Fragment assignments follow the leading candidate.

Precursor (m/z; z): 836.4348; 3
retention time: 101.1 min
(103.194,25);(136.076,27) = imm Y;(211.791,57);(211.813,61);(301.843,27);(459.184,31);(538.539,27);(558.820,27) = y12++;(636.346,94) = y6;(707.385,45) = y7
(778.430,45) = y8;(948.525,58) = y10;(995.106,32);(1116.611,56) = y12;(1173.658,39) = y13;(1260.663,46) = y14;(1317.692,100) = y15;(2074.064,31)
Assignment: MENVYDLVIIGSGPAGLAAGLYGAR, 0.90
Modifications: none; Calculated mass: 2506.2890 Da; Error: -2.6 ppm; Explained intensity: 65%; Cleavages seen: 8 of 24; Species: Clostridioides difficile; Measured neutral mass: 2506.283 Da

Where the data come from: Taxonomy: Clostridioides difficile 630. Sample conditions: strain: 630; material: spores; extract: total spore proteins, urea 8 M. Digestion of the proteins employed trypsin. Measured on Q Exactive HF (HCD).